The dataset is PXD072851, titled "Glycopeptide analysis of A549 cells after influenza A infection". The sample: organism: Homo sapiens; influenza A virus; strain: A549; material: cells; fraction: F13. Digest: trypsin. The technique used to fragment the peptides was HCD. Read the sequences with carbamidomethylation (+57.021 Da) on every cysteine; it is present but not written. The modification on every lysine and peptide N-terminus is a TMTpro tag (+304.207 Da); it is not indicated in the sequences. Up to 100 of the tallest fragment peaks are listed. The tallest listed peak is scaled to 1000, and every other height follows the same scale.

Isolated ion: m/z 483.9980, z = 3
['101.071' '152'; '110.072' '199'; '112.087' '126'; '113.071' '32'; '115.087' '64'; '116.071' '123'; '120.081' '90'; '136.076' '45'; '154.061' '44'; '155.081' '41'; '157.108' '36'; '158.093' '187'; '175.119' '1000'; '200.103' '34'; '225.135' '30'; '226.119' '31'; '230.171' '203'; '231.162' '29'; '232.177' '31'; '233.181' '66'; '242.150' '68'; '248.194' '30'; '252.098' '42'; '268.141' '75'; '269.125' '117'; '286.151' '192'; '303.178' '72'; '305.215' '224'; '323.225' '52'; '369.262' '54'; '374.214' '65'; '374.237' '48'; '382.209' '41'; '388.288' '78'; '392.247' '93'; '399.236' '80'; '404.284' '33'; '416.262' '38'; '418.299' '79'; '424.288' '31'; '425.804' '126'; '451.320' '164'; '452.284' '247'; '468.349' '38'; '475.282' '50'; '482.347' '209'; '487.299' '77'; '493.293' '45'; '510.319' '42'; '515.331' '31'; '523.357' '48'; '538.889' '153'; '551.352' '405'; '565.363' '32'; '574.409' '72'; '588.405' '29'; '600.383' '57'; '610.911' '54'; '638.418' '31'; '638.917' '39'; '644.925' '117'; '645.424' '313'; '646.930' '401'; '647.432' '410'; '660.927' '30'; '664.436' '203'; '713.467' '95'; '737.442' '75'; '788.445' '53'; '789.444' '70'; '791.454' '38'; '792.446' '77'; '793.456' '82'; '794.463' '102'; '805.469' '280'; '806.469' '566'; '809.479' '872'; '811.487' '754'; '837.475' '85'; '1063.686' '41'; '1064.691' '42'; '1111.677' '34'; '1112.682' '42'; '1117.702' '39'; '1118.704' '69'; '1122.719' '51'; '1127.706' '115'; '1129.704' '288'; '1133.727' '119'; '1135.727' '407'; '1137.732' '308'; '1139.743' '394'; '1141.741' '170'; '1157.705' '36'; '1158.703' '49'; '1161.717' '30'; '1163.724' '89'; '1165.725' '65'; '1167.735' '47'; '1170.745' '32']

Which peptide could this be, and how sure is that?
1. KLLLAQR (confidence 0.99)

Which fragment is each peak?
101.071 = imm. Q | 112.087 = imm. R-NH3 | 157.108 = y1-H2O | 158.093 = y1-NH3 | 175.119 = y1 | 286.151 = y2-NH3 | 303.178 = y2 | 305.215 = cleaved tag | 369.262 = b1^2+ | 374.214 = y3 | 425.804 = b2^2+ | 482.347 = b3^2+ | 487.299 = y4 | 538.889 = b4^2+ | 574.409 = b5^2+ | 600.383 = y5 | 713.467 = y6

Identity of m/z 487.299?
What appears at m/z 487.299 is y4, namely the last 4 residues (LAQR), charge 1+.

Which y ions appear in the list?
y1, y2, y3, y4, y5 and y6.